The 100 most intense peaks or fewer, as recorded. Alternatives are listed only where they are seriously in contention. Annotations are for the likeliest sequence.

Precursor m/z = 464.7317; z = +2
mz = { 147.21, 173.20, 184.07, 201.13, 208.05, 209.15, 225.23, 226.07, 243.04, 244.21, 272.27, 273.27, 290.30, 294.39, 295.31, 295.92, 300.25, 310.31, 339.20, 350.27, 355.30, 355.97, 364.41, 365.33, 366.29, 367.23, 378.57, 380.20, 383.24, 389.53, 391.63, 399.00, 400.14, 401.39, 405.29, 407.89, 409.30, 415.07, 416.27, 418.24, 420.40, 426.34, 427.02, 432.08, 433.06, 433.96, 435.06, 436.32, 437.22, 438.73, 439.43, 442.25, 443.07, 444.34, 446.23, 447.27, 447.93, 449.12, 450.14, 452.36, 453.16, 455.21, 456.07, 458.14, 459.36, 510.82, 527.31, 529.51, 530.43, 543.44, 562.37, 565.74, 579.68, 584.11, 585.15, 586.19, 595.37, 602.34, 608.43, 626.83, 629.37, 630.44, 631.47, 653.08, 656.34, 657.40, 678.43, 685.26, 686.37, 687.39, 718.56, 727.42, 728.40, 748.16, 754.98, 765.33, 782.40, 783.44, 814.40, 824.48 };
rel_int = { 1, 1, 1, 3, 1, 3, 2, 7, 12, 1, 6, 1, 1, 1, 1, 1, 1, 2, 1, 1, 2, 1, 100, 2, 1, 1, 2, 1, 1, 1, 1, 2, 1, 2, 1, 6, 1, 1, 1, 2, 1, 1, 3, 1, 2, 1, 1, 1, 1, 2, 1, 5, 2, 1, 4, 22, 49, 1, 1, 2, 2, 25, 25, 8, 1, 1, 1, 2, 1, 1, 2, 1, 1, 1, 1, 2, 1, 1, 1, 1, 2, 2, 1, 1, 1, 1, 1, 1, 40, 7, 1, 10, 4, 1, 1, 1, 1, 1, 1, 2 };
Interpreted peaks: y6 at 686.37, b2 at 243.04, y6 iso1 at 687.39, b2-17 at 226.07, y7^2 at 407.89, a3 at 272.27, y5 at 629.37, y2 at 310.31
Proposed peptides:
1. NQGGYVYK - 90%
Theoretical neutral mass: 927.4450 Da
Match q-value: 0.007
Precursor neutral mass: 927.449 Da
Residues whose order the peaks leave open: G4-V6, Y7-K8

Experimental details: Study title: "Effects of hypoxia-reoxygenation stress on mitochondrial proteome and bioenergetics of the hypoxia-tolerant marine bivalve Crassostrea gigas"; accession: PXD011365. Species sampled: Magallana gigas. Sample details: material: gill mitochondria. Proteins were digested with trypsin. Note that fragmentation was by CID. Expect fragment mass errors of up to 0.5 m/z.